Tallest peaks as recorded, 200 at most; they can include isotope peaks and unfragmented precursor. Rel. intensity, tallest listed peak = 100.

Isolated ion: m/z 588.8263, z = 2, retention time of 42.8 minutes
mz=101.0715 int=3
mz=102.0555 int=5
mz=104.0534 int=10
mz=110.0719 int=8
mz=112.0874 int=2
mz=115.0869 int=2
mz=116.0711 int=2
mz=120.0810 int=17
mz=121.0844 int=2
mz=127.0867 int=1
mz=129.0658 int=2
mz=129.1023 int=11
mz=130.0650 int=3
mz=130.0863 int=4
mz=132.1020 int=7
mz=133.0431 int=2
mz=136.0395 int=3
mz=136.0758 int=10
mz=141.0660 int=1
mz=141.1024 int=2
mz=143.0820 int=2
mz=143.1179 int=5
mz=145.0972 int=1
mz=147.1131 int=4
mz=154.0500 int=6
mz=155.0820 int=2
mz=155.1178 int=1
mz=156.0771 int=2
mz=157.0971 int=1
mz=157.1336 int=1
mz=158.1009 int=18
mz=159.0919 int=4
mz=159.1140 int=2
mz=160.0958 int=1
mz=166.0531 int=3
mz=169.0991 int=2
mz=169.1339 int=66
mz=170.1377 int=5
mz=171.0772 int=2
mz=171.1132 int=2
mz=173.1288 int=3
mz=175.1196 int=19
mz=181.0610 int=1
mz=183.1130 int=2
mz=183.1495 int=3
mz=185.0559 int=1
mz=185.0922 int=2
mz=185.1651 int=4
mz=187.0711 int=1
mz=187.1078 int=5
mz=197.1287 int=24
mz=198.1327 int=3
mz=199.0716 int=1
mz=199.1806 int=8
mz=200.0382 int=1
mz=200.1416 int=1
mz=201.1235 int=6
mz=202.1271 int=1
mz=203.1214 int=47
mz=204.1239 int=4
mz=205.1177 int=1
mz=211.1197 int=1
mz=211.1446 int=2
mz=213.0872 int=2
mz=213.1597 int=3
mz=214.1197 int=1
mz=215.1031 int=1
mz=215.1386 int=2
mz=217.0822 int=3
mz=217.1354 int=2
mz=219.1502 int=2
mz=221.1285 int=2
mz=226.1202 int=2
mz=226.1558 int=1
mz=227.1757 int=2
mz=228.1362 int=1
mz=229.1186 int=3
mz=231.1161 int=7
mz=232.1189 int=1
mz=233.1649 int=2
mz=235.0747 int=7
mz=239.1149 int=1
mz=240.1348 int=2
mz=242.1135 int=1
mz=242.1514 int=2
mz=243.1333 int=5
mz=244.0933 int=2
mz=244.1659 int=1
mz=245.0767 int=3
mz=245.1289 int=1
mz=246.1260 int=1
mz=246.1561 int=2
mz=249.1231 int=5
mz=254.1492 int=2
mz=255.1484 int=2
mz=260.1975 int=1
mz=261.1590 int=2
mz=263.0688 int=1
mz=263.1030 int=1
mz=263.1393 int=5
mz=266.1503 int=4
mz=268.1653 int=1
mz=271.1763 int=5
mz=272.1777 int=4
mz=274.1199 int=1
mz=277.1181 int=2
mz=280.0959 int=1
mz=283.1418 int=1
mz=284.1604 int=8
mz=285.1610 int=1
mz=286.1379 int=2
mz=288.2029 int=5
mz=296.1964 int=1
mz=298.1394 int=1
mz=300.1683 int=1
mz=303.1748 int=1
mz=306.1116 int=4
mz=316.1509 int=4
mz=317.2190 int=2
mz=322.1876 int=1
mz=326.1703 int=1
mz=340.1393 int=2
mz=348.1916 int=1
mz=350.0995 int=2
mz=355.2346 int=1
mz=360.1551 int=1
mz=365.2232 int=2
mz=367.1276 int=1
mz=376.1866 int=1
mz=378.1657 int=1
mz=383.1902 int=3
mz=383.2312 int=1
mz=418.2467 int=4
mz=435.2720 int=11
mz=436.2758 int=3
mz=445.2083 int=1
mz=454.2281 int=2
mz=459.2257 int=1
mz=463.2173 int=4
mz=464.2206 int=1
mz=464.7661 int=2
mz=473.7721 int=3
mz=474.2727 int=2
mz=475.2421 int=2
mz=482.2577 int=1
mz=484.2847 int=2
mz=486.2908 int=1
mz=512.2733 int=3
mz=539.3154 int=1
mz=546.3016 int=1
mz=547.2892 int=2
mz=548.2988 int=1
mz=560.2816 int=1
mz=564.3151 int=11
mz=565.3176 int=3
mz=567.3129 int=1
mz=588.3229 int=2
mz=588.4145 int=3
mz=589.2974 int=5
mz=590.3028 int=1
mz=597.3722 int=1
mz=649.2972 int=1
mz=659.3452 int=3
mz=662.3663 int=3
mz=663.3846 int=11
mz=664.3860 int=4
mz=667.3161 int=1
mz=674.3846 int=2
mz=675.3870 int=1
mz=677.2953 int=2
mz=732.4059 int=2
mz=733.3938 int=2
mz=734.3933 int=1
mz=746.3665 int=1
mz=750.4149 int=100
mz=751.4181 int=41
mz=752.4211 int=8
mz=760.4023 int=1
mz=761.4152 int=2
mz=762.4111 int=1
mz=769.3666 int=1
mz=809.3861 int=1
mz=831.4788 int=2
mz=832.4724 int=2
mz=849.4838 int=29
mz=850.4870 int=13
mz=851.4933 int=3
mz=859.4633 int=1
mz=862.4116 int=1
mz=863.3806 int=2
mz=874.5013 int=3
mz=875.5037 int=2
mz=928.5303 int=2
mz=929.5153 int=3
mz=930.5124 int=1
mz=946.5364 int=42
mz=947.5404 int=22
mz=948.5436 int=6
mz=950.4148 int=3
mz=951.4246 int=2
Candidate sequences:
- MVPVSVEFIR	confident
Precursor error: +0.7 ppm; Matched intensity: 66%; Bonds covered: 8 of 9; Protein: Dynein axonemal heavy chain 7 (DNAH7, Q8WXX0); Location: 1789-1798; Protein's organism: Homo sapiens; Order not shown by the fragments: M1-V2
Ions assigned:
* 102.0555 = imm(E)
* 104.0534 = imm(M)
* 112.0874 = imm(R-17)
* 120.0810 = imm(F)
* 121.0844 = imm(F) isotope
* 159.1140 = internal-VS-28
* 169.0991 = internal-VS-18
* 169.1339 = internal-VP-28
* 170.1377 = internal-VP-28 isotope
* 175.1196 = y1
* 187.1078 = internal-VS
* 197.1287 = internal-VP
* 198.1327 = internal-VP isotope
* 201.1235 = internal-VE-28
* 202.1271 = internal-VE-28 isotope
* 203.1214 = a2
* 204.1239 = a2 isotope
* 229.1186 = internal-VE
* 231.1161 = b2
* 232.1189 = b2 isotope
* 233.1649 = internal-FI-28
* 249.1231 = internal-EF-28
* 261.1590 = internal-FI
* 266.1503 = internal-PVS-18
* 271.1763 = y2-17
* 277.1181 = internal-EF
* 284.1604 = internal-PVS
* 285.1610 = internal-PVS isotope
* 288.2029 = y2
* 296.1964 = internal-VPV
* 298.1394 = internal-SVE-18
* 316.1509 = internal-SVE
* 376.1866 = internal-VEF
* 383.2312 = internal-VPVS
* 418.2467 = y3-17
* 435.2720 = y3
* 436.2758 = y3 isotope
* 463.2173 = internal-SVEF
* 464.2206 = internal-SVEF isotope
* 464.7661 = y8-18(2+)
* 473.7721 = y8(2+)
* 474.2727 = y8(2+) isotope
* 512.2733 = internal-PVSVE
* 546.3016 = y4-18
* 547.2892 = y4-17
* 564.3151 = y4
* 565.3176 = y4 isotope
* 659.3452 = internal-PVSVEF
* 663.3846 = y5
* 664.3860 = y5 isotope
* 732.4059 = y6-18
* 733.3938 = y6-17
* 734.3933 = y6-17 isotope
* 750.4149 = y6
* 751.4181 = y6 isotope
* 752.4211 = y6 2nd isotope
* 831.4788 = y7-18
* 849.4838 = y7
* 850.4870 = y7 isotope
* 851.4933 = y7 2nd isotope
* 928.5303 = y8-18
* 929.5153 = y8-17
* 930.5124 = y8-17 isotope
* 946.5364 = y8
* 947.5404 = y8 isotope
* 948.5436 = y8 2nd isotope

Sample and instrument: Taxonomy: Homo sapiens. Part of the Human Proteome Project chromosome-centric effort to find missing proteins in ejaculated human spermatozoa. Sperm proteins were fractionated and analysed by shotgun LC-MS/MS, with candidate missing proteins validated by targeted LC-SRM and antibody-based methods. Experimental condition: material: ejaculated spermatozoa. Digested with trypsin. Fragmentation mode: HCD.